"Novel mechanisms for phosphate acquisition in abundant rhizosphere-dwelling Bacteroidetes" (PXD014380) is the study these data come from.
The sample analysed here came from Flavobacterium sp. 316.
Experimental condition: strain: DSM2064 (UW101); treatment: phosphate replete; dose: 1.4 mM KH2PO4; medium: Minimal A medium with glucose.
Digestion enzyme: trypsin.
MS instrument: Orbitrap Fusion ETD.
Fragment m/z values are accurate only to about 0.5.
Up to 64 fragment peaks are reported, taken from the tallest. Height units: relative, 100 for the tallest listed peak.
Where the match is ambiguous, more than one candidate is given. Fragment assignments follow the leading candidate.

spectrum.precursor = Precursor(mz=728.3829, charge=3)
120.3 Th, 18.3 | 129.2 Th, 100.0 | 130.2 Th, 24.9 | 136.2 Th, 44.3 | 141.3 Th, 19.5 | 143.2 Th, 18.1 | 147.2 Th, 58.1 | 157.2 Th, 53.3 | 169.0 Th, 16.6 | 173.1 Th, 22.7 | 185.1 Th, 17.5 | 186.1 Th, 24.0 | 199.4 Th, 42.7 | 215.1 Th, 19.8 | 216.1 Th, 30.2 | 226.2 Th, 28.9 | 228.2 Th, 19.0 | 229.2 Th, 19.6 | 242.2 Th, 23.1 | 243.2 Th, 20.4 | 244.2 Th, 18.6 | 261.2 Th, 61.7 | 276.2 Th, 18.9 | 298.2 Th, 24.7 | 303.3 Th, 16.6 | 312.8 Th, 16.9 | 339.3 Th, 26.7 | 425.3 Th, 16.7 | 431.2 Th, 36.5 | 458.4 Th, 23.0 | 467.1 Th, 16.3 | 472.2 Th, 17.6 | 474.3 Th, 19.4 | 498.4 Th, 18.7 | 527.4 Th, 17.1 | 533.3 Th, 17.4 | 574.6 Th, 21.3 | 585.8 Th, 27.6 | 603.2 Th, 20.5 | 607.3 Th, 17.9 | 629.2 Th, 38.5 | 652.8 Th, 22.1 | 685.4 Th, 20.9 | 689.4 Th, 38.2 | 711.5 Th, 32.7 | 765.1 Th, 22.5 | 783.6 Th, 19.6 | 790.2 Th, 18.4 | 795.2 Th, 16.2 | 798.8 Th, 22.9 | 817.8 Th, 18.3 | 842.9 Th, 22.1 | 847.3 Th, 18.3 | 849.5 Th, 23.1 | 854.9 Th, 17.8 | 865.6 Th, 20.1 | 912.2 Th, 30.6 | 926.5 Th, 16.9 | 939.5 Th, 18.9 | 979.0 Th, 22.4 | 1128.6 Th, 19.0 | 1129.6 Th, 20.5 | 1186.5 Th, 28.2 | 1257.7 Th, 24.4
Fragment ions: y1 = 147.2; y3 = 261.2; y6 = 574.6; y7 = 689.4; y12^2 = 685.4; y17^2 = 979.0; b2 = 157.2; b3 = 228.2; b15^2 = 854.9; y2-H2O = 186.1; a2 or y1-H2O = 129.2; immonium F = 120.3; immonium Y = 136.2
Likeliest peptide: VGANENTEIKFYKDVTIGGK
Conf.: 0.90
Molecular formula: C97H155N25O32; Precursor error: -0.1 ppm; Intensity explained: 31%; Backbone bonds with an ion: 8 of 19; Observed mass: 2182.127 Da; Residues whose order the peaks leave open: V1-G2, N4-E8, I9-K13, T16-I17